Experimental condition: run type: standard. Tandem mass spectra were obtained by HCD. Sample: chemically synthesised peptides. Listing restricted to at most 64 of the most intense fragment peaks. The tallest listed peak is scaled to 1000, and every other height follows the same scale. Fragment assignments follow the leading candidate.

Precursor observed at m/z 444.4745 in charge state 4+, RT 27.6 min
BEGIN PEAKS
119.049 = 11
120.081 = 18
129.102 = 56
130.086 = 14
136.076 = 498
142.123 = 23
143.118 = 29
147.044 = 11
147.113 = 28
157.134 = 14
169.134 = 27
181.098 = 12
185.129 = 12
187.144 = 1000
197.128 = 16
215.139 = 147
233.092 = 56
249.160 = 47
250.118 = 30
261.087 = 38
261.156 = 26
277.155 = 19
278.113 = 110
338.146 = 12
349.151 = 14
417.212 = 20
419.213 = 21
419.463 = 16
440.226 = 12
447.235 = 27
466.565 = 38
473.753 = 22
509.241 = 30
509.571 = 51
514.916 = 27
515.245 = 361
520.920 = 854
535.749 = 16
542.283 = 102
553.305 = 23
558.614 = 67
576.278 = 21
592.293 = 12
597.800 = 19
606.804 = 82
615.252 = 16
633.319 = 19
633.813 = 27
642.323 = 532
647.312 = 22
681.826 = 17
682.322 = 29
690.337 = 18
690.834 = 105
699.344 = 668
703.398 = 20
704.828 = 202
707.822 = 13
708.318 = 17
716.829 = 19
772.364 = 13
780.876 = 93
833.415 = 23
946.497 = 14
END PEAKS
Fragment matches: 147.11: y1; 261.16: y2; 447.24: y3; 576.28: y4; 833.42: y6; 417.21: y6^2+; 946.50: y7; 473.75: y7^2+; 542.28: y8^2+; 606.80: y9^2+; 642.32: y10^2+; 699.34: y11^2+; 466.57: y11^3+; 780.88: y12^2+; 520.92: y12^3+; 558.61: y13^3+; 419.21: y13^4+; 215.14: b2; 129.10: y1-H2O; 130.09: y1-NH3; 597.80: y9-H2O^2+; 633.32: y10-H2O^2+; 633.81: y10-NH3^2+; 690.34: y11-H2O^2+; 690.83: y11-NH3^2+; 772.36: y12-NH3^2+; 197.13: b2-H2O; 187.14: a2; 592.29: precursor^3+; 249.16: internal IY-CO; 250.12: internal YN-CO; 277.16: internal IY; 278.11: internal YN; 338.15: internal AEH; 349.15: internal YNA; 136.08: imm. Y; 419.46: y13^4+ M+1
Likeliest peptide: TIYNAEHLKEEWNK
Reliability: 99%
Next best: n/a
Modifications: none
Calculated mass: 1773.8686 Da
Error: +0.2 ppm
Intensity explained: 81%
Cleavages seen: 12 of 13
Observed mass: 1773.869 Da